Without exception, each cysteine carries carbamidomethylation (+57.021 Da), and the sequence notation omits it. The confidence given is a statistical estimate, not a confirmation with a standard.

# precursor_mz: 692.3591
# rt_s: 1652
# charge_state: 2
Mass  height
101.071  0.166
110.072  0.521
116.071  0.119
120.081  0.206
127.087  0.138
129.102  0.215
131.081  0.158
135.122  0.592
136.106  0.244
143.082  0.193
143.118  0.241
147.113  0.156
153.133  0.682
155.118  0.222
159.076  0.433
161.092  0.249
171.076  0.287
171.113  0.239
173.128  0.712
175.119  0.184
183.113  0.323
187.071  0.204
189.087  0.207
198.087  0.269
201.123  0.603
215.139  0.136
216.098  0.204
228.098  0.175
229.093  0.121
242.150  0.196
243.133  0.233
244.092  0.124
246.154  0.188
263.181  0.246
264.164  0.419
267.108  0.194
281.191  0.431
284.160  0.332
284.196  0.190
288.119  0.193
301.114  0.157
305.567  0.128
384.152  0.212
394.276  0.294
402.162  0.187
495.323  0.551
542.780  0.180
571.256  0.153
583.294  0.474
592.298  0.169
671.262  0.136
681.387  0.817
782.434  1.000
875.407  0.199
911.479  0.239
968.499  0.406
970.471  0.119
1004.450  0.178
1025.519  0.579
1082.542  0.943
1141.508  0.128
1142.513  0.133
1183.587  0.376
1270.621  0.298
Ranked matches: {"ISTGGGETGETLQK(+6.02)": "confident"}
Calculated mass: 1382.6985 Da | Mass error: +3.7 ppm | Share of listed intensity explained: 72% | Cleavages seen: 12 of 13 | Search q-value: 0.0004 | Source protein: Periostin (Postn, Q62009) | Position in protein: 767-780 | Neutral mass: 1382.704 Da
Marked peaks: 101.071: immonium Q, 131.081: int(TG-CO), 135.122: y1-H2O, 136.106: y1-NH3, 153.133: y1, 159.076: int(TG), 161.092: int(ST-CO), 171.076: int(ST-H2O), 173.128: a2, 183.113: b2-H2O, 187.071: int(GE), 189.087: int(ST), 198.087: int(TGG-H2O), 201.123: b2, 215.139: int(TL), 216.098: int(TGG), 242.150: int(LQ), 244.092: int(GGE), 263.181: y2-H2O, 264.164: y2-NH3, 281.191: y2, 284.160: b3-H2O, 288.119: int(GET), 301.114: int(GGGE), 394.276: y3, 495.323: y4, 583.294: y12-H2O++, 592.298: y12++, 681.387: y6, 782.434: y7, 911.479: y8, 968.499: y9, 1025.519: y10, 1082.542: y11, 1183.587: y12, 1270.621: y13

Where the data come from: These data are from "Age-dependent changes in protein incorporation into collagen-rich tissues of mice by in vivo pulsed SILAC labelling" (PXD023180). Sampled organism(s): Mus musculus. Experimental condition: treatment: pulsed SILAC heavy lysine diet. Enzymatic digestion was performed using trypsin. For these spectra the fragmentation method was HCD.